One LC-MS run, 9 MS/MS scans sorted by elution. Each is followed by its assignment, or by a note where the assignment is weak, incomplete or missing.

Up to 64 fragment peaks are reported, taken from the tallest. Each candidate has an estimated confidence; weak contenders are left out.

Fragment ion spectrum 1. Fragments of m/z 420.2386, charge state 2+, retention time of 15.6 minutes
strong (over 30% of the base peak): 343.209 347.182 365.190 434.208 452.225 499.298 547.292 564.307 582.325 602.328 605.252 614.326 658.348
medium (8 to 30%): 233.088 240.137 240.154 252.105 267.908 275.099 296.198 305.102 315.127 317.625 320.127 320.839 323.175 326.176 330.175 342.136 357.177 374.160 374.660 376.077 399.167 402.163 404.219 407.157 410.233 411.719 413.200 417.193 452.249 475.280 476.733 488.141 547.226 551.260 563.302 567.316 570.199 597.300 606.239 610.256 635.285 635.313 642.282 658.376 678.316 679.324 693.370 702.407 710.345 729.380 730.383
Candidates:
1. HNISLQK (45%)
2. HNLSLQK (45%)
These differ only by I and L, which have the same mass.
Annotation (top candidate): {"b2": 252.105, "b6^2": 347.182, "b3": 365.190, "p-NH3^2": 411.719, "b4-H2O": 434.208, "b4": 452.225, "y4": 475.280, "b5-H2O": 547.292, "b6": 693.370, "y6": 702.407}

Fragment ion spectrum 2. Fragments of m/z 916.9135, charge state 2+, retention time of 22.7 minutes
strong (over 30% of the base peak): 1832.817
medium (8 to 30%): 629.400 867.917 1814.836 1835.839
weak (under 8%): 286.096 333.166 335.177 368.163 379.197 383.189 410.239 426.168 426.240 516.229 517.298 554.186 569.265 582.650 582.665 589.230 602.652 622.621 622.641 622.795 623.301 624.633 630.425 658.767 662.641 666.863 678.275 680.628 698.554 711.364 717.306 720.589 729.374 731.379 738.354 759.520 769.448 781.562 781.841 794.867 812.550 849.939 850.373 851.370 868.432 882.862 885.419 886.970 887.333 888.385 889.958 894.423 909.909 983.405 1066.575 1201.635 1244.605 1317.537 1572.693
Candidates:
1. M[Oxidation]PNTEPTTTDPDALADK (70%)
Annotation: {"y5": 517.298, "b5": 589.230, "y12^2": 622.795, "y12^2 13C": 623.301, "y7-H2O": 711.364, "y7": 729.374, "y15^2": 794.867, "b8": 888.385, "y12": 1244.605, "p": 1832.817}

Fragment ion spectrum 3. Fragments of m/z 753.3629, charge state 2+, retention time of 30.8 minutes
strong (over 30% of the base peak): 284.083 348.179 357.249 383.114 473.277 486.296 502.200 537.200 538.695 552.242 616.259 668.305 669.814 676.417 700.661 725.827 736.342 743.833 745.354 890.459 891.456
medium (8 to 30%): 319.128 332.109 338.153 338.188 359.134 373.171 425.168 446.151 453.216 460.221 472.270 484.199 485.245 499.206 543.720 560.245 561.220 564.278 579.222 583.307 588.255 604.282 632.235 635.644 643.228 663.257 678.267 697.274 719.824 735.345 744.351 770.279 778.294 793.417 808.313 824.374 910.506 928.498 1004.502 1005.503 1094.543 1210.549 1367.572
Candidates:
1. GLSDENPTGYDPLK (99%)
Monoisotopic mass: 1504.7046 Da
Specificity: one end was not made by the enzyme
Annotation: {"SDE internal": 332.109, "y3": 357.249, "b4": 373.171, "SDEN internal": 446.151, "b5-H2O": 484.199, "b6": 616.259, "y12^2": 668.305, "p-H2O^2": 744.351, "y8": 890.459, "y9": 1004.502, "y9 13C": 1005.503}

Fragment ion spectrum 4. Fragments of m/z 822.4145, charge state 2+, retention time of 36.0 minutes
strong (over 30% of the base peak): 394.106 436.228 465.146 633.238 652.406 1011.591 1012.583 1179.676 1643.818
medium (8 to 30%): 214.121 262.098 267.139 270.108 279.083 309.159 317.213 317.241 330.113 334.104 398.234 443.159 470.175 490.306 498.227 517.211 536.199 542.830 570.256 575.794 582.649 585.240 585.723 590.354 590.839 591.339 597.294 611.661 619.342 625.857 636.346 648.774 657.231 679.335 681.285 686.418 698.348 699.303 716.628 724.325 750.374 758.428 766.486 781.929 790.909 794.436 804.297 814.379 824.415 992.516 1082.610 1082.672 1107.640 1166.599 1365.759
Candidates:
1. M[Oxidation]MDAPAPLDANAIVAK (55%)
2. MM[Oxidation]DAPAPLDANAIVAK (25%)
Positional isomers that this scan does not fully resolve.
Annotation (top candidate): {"b2": 279.083, "y3": 317.213, "b3-CH4SO": 330.113, "b3": 394.106, "b4": 465.146, "y13^2": 625.857, "b6": 633.238, "y7": 686.418, "y10": 1011.591, "y11": 1082.610, "y12": 1179.676, "y14": 1365.759, "p": 1643.818}

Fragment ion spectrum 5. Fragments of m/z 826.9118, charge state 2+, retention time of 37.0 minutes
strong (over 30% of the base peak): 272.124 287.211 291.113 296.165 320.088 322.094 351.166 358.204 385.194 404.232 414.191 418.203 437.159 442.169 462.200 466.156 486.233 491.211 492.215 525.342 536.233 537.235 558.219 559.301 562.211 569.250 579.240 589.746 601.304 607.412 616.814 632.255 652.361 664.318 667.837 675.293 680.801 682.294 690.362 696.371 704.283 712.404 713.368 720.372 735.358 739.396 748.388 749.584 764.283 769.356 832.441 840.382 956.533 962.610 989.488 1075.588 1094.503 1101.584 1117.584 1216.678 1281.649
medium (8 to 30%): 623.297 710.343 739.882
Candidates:
1. SADYVKPSLILM[Oxidation]GNE (99%)
Monoisotopic mass: 1651.8127 Da
Specificity: one end was not made by the enzyme
Annotation: {"b4": 437.159, "y4": 466.156, "b5": 536.233, "y10^2": 559.301, "y5-NH3": 562.211, "y5": 579.240, "b6": 664.318, "y6-NH3": 675.293, "y12^2": 690.362, "b13^2": 696.371, "y9": 989.488, "y10": 1117.584}

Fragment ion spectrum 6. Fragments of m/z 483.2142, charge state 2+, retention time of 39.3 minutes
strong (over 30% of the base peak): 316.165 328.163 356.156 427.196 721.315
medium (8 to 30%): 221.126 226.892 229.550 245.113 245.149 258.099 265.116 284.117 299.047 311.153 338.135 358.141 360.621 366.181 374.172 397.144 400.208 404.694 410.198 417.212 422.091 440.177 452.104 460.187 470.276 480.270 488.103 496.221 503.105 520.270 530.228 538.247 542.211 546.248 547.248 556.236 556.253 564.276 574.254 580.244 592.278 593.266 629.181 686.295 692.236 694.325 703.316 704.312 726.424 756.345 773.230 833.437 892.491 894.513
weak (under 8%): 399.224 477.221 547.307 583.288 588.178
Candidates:
1. EPFAFEPE (25%)
Annotation: {"y2": 245.113, "PFA internal": 316.165, "b3-H2O": 356.156, "FAF internal": 366.181, "b3": 374.172, "b4-H2O": 427.196, "y5-H2O": 574.254, "b5": 592.278, "b6-H2O": 703.316, "b6": 721.315}

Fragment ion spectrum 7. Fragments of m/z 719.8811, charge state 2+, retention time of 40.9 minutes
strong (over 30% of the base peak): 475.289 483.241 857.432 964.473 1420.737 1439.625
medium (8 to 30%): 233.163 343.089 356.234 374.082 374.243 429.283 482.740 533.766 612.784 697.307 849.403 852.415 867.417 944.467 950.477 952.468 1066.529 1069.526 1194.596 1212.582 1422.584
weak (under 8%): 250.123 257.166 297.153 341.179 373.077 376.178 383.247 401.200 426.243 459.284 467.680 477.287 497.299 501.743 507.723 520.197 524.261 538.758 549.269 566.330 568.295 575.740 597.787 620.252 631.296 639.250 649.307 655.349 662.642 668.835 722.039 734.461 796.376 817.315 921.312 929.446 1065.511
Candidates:
1. LLFTPAVDYNTGK (50%)
2. LLFTPAVNYDTGK (35%)
More than one peptide fits the precursor and some of the fragments.
Annotation (top candidate): {"b3-H2O": 356.234, "b3": 374.243, "b4": 475.289, "y9^2": 482.740, "y10-H2O^2": 524.261, "y11-H2O^2": 597.787, "y6": 697.307, "y7": 796.376, "y8-H2O": 849.403, "y8": 867.417, "y9": 964.473, "y10": 1065.511, "y11-H2O": 1194.596, "y11": 1212.582}

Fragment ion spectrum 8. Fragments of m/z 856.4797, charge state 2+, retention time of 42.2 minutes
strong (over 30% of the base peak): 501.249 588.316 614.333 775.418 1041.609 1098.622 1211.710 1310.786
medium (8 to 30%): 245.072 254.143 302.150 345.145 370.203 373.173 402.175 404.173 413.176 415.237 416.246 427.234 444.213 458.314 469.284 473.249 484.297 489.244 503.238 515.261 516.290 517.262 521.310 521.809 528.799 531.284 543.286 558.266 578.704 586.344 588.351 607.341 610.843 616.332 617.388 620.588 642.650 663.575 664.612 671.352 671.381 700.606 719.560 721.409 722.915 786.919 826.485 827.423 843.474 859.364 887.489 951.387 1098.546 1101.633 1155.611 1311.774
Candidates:
1. AQAMVIGPTQVTGAIVR (90%)
Monoisotopic mass: 1710.9451 Da
Specificity: one end was not made by the enzyme
Annotation: {"b4": 402.175, "AMVI internal": 415.237, "y4": 458.314, "b5": 501.249, "y10^2": 521.310, "y10^2 13C": 521.809, "b6": 614.333, "b7": 671.352, "y14^2": 721.409, "y8-NH3": 826.485, "y10": 1041.609, "y11": 1098.622, "y12": 1211.710, "y13": 1310.786}

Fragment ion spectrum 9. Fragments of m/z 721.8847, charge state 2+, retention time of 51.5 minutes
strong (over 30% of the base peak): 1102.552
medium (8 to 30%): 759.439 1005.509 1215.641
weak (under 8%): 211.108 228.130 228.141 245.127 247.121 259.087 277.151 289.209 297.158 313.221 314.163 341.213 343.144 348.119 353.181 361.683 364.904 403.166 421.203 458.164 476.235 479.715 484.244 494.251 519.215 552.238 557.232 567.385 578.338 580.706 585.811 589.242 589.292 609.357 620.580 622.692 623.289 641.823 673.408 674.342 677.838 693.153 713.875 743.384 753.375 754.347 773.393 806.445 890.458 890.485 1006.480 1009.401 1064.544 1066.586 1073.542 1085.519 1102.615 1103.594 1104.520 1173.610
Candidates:
1. LNLPDMSGIDVLR (85%)
Monoisotopic mass: 1441.7599 Da
Specificity: one end was not made by the enzyme
Annotation: {"b2-NH3": 211.108, "b2": 228.130, "a3": 313.221, "b3": 341.213, "y9-H2O^2": 494.251, "b7-NH3": 754.347, "y7": 759.439, "y8": 890.485, "y9": 1005.509, "y10-NH3": 1085.519, "y10": 1102.552, "y11": 1215.641}

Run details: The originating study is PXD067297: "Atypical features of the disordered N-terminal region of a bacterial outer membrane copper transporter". Species of origin: Caulobacter vibrioides NA1000. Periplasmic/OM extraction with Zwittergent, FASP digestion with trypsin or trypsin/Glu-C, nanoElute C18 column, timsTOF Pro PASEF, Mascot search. The sample: strain: NA1000; medium: PYE. The proteins had been digested by trypsin. Mass spectrometer: timsTOF Pro.